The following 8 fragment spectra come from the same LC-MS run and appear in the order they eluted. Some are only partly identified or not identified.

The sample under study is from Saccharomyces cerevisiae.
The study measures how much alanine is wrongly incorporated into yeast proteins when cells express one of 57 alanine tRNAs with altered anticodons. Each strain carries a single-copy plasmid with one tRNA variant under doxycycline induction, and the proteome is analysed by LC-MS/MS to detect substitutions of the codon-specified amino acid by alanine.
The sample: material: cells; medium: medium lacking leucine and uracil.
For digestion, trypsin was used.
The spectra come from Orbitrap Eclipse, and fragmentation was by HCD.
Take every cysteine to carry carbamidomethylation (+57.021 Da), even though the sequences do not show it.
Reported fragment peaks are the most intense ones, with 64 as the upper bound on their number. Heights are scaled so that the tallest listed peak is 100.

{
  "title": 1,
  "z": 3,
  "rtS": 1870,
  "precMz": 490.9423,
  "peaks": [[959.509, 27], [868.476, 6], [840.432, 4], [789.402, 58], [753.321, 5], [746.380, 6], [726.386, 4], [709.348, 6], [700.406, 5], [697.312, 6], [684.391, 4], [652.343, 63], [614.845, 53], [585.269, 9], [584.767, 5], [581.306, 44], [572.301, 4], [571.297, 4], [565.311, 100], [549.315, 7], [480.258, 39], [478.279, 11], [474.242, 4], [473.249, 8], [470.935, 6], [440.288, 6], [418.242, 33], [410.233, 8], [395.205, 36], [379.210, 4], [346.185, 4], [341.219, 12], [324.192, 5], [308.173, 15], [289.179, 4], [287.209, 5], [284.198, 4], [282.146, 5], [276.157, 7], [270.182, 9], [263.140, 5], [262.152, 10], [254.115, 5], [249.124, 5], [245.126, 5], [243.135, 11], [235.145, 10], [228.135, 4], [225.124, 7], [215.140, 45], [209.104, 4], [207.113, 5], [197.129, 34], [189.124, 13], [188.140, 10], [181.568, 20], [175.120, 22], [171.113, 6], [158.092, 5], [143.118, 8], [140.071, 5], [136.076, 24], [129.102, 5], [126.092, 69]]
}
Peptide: ELVK[Acetyl]K[Acetyl]HAYGVSR
Confidence in the match: high
Matched intensity: 75% | Backbone bonds with an ion: 9 of 11 | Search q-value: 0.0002 | Protein match: TATA-binding protein-associated factor MOT1 (MOT1, P32333) | Protein positions: 319-330 | Stretches of unproven order: E1-L2, G9-V10
Fragment matches: y1+ +R (175.120); y2+ +S (262.152); y4+ +GV (418.242); y5+ +Y (581.306); y6+ +A (652.343); y7+ +H (789.402); y7++ (395.205); y8+ +K[Acetyl] (959.509); y8++ (480.258); y9++ +K[Acetyl] (565.311); y10++ +V (614.845); y10+++ (410.233); b2+ +EL (243.135); y1-NH3+ (158.092); y2-NH3+ (245.126); b2-H2O+ (225.124); b3-H2O+ (324.192); a2+ (215.140); internal HA (209.104); internal VK[Acetyl] (270.182); internal K[Acetyl]H (308.173); internal K[Acetyl]K[Acetyl] (341.219); internal K[Acetyl]HA (379.210); internal VK[Acetyl]K[Acetyl] (440.288); internal K[Acetyl]K[Acetyl]H (478.279); internal K[Acetyl]K[Acetyl]HA (549.315); immonium K(ac)-NH3 (126.092); immonium Y (136.076); immonium K(ac) (143.118)

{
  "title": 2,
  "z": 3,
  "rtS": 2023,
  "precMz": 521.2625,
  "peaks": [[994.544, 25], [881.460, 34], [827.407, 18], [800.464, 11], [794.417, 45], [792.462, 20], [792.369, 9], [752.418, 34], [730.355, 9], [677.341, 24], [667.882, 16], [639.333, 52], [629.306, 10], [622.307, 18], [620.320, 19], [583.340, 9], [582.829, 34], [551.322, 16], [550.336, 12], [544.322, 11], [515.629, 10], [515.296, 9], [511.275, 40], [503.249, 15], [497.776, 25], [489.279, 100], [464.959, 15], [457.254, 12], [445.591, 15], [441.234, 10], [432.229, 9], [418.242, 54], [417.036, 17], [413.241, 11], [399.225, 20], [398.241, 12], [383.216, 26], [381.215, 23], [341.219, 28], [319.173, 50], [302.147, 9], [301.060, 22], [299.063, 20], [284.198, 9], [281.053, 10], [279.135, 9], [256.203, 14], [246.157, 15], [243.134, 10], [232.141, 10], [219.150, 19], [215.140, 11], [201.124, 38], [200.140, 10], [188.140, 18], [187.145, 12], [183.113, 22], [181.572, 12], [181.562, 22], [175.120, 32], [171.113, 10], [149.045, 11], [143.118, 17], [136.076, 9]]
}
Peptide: DLK[Acetyl]K[Acetyl]SNDGMAVSGR
Confidence in the match: high
Matched intensity: 38% | Backbone bonds with an ion: 9 of 13 | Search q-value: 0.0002 | Protein match: E3 ubiquitin-protein ligase RSP5 (RSP5, P39940) | Protein positions: 117-130 | Stretches of unproven order: D1-K3, K4-N6
Fragment matches: y1+ +R (175.120); y2+ +G (232.141); y3+ +S (319.173); y4+ +V (418.242); y5+ +A (489.279); y6+ +M (620.320); y7+ +G (677.341); y8+ +D (792.369); b3+ +DLK[Acetyl] (399.225); b11++ (622.307); y3-NH3+ (302.147); b3-H2O+ (381.215); b4-H2O+ (551.322); b5-NH3+ (639.333); a2+ (201.124); immonium K(ac) (143.118)

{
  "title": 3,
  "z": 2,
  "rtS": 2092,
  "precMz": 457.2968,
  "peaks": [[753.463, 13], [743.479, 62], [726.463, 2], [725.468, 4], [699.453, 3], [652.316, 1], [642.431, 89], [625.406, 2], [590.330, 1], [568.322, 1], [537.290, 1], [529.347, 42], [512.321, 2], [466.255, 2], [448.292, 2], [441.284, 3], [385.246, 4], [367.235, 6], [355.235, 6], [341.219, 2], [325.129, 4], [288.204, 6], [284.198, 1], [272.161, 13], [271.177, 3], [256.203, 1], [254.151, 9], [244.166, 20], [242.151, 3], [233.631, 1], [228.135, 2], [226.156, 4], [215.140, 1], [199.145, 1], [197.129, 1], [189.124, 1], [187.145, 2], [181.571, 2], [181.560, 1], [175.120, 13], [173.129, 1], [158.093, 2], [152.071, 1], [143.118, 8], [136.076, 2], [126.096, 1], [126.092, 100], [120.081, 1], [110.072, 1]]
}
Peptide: K[Acetyl]TLAK[Acetyl]LR
Confidence in the match: high
Matched intensity: 89% | Backbone bonds with an ion: 5 of 6 | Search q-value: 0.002 | Protein match: Phosphomannomutase (SEC53, P07283) | Protein positions: 37-43 | Stretches of unproven order: A4-K5
Fragment matches: y1+ +R (175.120); y2+ +L (288.204); y4+ +AK[Acetyl] (529.347); y5+ +L (642.431); y6+ +T (743.479); b2+ +K[Acetyl]T (272.161); b3+ +L (385.246); y1-NH3+ (158.093); y2-NH3+ (271.177); y3-NH3+ (441.284); y4-NH3+ (512.321); y5-NH3+ (625.406); y6-H2O+ (725.468); b2-H2O+ (254.151); b3-H2O+ (367.235); a1+ (143.118); a2+ (244.166); precursor-H2O++ (448.292); internal TL-CO (187.145); internal TL-H2O (197.129); internal TL (215.140); internal AK[Acetyl] (242.151); internal K[Acetyl]L-CO (256.203); internal K[Acetyl]L (284.198); internal LAK[Acetyl] (355.235); immonium K(ac)-NH3 (126.092)

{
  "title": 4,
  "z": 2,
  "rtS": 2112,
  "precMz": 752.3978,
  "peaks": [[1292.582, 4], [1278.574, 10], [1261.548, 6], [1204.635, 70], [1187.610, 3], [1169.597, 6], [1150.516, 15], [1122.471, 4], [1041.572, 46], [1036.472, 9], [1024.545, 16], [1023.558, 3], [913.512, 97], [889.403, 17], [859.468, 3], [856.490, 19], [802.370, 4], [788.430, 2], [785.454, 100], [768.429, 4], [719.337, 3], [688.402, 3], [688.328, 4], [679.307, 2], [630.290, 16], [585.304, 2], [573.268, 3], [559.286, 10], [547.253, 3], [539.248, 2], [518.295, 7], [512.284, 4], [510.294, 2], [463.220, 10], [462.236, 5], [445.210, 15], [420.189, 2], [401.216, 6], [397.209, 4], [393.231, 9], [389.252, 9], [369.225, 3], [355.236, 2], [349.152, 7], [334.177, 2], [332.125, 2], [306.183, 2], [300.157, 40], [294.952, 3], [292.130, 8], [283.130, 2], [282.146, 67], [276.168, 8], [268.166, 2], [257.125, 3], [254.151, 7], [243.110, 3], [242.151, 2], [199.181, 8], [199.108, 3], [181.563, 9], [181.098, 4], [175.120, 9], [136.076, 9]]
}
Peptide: EK[Acetyl]YQGAPK[Acetyl]ELTR
Confidence in the match: high
Matched intensity: 79% | Backbone bonds with an ion: 10 of 11 | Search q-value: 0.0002 | Protein match: Homoaconitase, mitochondrial (LYS4, P49367) | Protein positions: 626-637 | Stretches of unproven order: E1-K2
Fragment matches: y1+ +R (175.120); y2+ +T (276.168); y3+ +L (389.252); y4+ +E (518.295); y5+ +K[Acetyl] (688.402); y6+ +P (785.454); y6++ (393.231); y7+ +A (856.490); y8+ +G (913.512); y9+ +Q (1041.572); y10+ +Y (1204.635); b2+ +EK[Acetyl] (300.157); b3+ +Y (463.220); b6+ +QGA (719.337); y6-NH3+ (768.429); y9-H2O+ (1023.558); y9-NH3+ (1024.545); y9-H2O++ (512.284); y10-NH3+ (1187.610); b2-H2O+ (282.146); b2-NH3+ (283.130); b3-H2O+ (445.210); b4-H2O+ (573.268); b5-H2O+ (630.290); internal QGA (257.125); internal PK[Acetyl] (268.166); internal YQ (292.130); internal K[Acetyl]Y-CO (306.183); internal K[Acetyl]Y (334.177); internal YQG (349.152); internal PK[Acetyl]E (397.209); internal YQGA (420.189); internal K[Acetyl]YQ (462.236); internal PK[Acetyl]EL (510.294); immonium Y (136.076)

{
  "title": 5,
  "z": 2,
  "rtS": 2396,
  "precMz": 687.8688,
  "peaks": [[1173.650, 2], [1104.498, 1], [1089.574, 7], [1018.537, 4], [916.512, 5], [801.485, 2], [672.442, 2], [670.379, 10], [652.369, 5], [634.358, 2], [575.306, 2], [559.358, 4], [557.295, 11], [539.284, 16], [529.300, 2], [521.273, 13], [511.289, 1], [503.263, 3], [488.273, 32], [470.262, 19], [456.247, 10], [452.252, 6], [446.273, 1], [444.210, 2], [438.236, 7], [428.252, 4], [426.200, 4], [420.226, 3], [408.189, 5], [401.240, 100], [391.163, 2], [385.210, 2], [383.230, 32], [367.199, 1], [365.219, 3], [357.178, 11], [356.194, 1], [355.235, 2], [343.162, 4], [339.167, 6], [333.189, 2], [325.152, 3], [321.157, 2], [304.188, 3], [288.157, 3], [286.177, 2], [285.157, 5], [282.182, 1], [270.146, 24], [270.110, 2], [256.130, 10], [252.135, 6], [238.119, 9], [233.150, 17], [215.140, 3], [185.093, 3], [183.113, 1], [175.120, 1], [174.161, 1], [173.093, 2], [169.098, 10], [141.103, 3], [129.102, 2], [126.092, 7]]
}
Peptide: SNSK[Acetyl]DEITK[Acetyl]LR
Confidence in the match: moderate
Fragment matches: y1+ +R (175.120); y4+ +TK[Acetyl]L (559.358); y5+ +I (672.442); y6+ +E (801.485); y7+ +D (916.512); y9+ +SK[Acetyl] (1173.650); immonium K(ac)-NH3 (126.092)

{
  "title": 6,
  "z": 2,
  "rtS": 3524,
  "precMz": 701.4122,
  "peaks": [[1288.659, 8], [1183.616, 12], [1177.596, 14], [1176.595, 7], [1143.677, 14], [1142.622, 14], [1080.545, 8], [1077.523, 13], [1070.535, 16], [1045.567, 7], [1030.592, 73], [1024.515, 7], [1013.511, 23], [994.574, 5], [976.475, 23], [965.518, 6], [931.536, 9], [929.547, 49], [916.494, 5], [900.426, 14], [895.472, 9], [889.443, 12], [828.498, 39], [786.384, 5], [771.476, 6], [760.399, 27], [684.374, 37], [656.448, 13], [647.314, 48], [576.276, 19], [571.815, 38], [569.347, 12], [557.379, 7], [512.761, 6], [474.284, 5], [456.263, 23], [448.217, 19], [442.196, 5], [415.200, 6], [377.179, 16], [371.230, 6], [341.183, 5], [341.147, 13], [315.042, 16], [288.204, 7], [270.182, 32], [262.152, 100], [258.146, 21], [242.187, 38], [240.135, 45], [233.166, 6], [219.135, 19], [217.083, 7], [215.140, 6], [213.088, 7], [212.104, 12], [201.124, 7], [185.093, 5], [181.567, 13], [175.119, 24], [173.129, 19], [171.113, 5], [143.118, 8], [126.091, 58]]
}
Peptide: GSLLTTGDVK[Acetyl]VIR isolated at M+1
Confidence in the match: very high
Matched intensity: 32% | Backbone bonds with an ion: 9 of 12 | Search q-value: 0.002 | Protein match: Target of rapamycin complex 1 subunit KOG1 (KOG1, P38873) | Protein positions: 1322-1334 | Stretches of unproven order: G1-L3, K10-V11
Fragment matches: y1+ +R (175.119); y2+ +I (288.204); y4+ +K[Acetyl]V (557.379); y5+ +V (656.448); y6+ +D (771.476); y7+ +G (828.498); y8+ +T (929.547); y9+ +T (1030.592); y10+ +L (1143.677); b3+ +GSL (258.146); b4+ +L (371.230); b3-H2O+ (240.135); immonium K(ac)-NH3 (126.091); immonium K(ac) (143.118)

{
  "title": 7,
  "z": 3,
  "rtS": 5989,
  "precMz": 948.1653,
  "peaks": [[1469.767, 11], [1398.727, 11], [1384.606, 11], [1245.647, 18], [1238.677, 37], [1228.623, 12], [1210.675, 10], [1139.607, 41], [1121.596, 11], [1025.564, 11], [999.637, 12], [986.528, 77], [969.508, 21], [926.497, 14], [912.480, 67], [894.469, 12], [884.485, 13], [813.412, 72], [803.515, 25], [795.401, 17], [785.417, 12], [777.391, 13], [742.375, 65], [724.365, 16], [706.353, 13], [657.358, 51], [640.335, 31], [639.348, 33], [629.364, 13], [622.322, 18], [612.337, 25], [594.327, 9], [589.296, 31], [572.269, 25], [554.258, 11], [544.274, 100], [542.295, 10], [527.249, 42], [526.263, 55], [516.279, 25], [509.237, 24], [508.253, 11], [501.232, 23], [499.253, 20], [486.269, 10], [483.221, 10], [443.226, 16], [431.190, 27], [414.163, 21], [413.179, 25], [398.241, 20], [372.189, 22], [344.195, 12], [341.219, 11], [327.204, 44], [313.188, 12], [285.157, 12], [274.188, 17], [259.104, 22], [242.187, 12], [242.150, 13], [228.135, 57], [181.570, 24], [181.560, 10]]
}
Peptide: unidentified

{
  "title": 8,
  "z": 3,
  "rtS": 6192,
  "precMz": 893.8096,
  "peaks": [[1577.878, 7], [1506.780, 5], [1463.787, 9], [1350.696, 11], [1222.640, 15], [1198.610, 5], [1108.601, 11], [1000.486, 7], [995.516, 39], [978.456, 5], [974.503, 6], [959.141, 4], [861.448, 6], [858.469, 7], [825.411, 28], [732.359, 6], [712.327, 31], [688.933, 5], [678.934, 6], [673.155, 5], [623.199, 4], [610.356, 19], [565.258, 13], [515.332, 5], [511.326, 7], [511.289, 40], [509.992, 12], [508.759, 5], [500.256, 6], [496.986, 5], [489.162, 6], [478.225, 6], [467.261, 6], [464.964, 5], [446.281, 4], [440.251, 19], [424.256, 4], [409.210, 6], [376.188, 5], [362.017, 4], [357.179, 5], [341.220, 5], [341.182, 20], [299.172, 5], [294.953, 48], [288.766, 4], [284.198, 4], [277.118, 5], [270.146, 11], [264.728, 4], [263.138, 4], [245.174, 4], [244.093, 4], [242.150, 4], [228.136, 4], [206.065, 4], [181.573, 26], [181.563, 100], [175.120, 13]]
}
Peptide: QDFDLLNK[Acetyl]SILQNIK[Acetyl]IFSSSER
Confidence in the match: high
Matched intensity: 32% | Backbone bonds with an ion: 13 of 21 | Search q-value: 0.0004 | Protein match: Inositol hexakisphosphate and diphosphoinositol-pentakisphosphate kinase (VIP1, Q06685) | Protein positions: 666-687 | Stretches of unproven order: Q1-D2, F3-L6, N7-K8, S9-I10, S19-E21
Fragment matches: y1+ +R (175.120); y4+ +SSE (478.225); y5+ +S (565.258); y6+ +F (712.327); y7+ +I (825.411); y8+ +K[Acetyl] (995.516); y9+ +I (1108.601); y10+ +N (1222.640); y11+ +Q (1350.696); y12+ +L (1463.787); b2+ +QD (244.093); b6+ (732.359); b8++ +NK[Acetyl] (508.759); b4-NH3+ (489.162); b10-H2O+ (1198.610); internal LLN (341.220); internal FDL (376.188); internal LLNK[Acetyl] (511.326)